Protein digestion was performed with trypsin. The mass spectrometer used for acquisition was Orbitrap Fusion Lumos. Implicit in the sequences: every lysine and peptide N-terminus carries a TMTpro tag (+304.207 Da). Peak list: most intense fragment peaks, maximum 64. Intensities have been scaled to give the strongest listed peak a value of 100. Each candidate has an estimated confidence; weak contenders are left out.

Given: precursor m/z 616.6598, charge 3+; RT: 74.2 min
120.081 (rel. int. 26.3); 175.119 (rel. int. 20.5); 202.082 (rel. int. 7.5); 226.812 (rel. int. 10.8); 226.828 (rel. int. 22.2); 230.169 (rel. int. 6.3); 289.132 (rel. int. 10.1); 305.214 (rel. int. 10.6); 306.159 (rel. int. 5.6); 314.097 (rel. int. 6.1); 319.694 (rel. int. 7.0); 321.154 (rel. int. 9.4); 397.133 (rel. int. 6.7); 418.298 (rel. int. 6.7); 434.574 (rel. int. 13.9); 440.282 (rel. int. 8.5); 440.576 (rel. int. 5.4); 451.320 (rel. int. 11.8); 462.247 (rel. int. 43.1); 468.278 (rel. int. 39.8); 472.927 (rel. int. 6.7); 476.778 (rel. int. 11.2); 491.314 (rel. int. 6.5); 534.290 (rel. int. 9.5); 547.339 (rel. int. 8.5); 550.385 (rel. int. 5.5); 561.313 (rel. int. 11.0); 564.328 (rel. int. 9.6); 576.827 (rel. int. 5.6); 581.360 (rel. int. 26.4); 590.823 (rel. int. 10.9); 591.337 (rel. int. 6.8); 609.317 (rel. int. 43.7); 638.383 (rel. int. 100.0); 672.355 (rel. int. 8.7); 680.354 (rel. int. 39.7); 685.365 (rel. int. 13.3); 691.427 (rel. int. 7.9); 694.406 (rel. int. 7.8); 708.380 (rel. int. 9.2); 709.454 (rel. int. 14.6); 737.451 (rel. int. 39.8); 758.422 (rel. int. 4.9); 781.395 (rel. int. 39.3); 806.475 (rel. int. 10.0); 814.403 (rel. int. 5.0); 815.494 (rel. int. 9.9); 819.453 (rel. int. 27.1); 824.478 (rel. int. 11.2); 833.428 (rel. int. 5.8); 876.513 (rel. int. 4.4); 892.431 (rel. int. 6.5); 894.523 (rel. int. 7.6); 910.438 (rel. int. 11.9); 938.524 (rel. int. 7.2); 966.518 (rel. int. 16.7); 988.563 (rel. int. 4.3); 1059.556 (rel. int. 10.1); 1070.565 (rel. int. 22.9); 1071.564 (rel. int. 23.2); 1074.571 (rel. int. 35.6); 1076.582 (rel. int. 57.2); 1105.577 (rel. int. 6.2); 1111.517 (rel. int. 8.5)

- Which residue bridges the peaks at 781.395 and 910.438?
  Measured gap 129.043 versus residue mass 129.043: a match to glutamate (E).

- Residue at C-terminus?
  R, arginine.

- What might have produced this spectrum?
  YIGVSNETAFGVMR
P(correct): 99%

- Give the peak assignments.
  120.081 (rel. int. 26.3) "imm F"; 175.119 (rel. int. 20.5) "y1"; 202.082 (rel. int. 7.5) "internal SN"; 226.812 (rel. int. 10.8) "?"; 226.828 (rel. int. 22.2) "?"; 230.169 (rel. int. 6.3) "?"; 289.132 (rel. int. 10.1) "y2-NH3"; 305.214 (rel. int. 10.6) "whole tag"; 306.159 (rel. int. 5.6) "y2"; 314.097 (rel. int. 6.1) "?"; 319.694 (rel. int. 7.0) "?"; 321.154 (rel. int. 9.4) "?"; 397.133 (rel. int. 6.7) "?"; 418.298 (rel. int. 6.7) "?"; 434.574 (rel. int. 13.9) "?"; 440.282 (rel. int. 8.5) "a1"; 440.576 (rel. int. 5.4) "?"; 451.320 (rel. int. 11.8) "?"; 462.247 (rel. int. 43.1) "y4"; 468.278 (rel. int. 39.8) "b1"; 472.927 (rel. int. 6.7) "?"; 476.778 (rel. int. 11.2) "?"; 491.314 (rel. int. 6.5) "?"; 534.290 (rel. int. 9.5) "?"; 547.339 (rel. int. 8.5) "?"; 550.385 (rel. int. 5.5) "?"; 561.313 (rel. int. 11.0) "?"; 564.328 (rel. int. 9.6) "?"; 576.827 (rel. int. 5.6) "?"; 581.360 (rel. int. 26.4) "b2"; 590.823 (rel. int. 10.9) "?"; 591.337 (rel. int. 6.8) "?"; 609.317 (rel. int. 43.7) "y5"; 638.383 (rel. int. 100.0) "b3"; 672.355 (rel. int. 8.7) "?"; 680.354 (rel. int. 39.7) "y6"; 685.365 (rel. int. 13.3) "?"; 691.427 (rel. int. 7.9) "?"; 694.406 (rel. int. 7.8) "?"; 708.380 (rel. int. 9.2) "?"; 709.454 (rel. int. 14.6) "a4"; 737.451 (rel. int. 39.8) "b4"; 758.422 (rel. int. 4.9) "?"; 781.395 (rel. int. 39.3) "y7"; 806.475 (rel. int. 10.0) "b5-H2O"; 814.403 (rel. int. 5.0) "?"; 815.494 (rel. int. 9.9) "?"; 819.453 (rel. int. 27.1) "?"; 824.478 (rel. int. 11.2) "b5"; 833.428 (rel. int. 5.8) "?"; 876.513 (rel. int. 4.4) "?"; 892.431 (rel. int. 6.5) "y8-H2O"; 894.523 (rel. int. 7.6) "?"; 910.438 (rel. int. 11.9) "y8"; 938.524 (rel. int. 7.2) "b6"; 966.518 (rel. int. 16.7) "?"; 988.563 (rel. int. 4.3) "?"; 1059.556 (rel. int. 10.1) "?"; 1070.565 (rel. int. 22.9) "?"; 1071.564 (rel. int. 23.2) "?"; 1074.571 (rel. int. 35.6) "?"; 1076.582 (rel. int. 57.2) "?"; 1105.577 (rel. int. 6.2) "?"; 1111.517 (rel. int. 8.5) "y10"
Probable co-eluting peptide: LEFSIYR/2 at m/z 616.35, with b2 547.339, y5 685.365, b3 694.406, y6 814.403, b5 894.523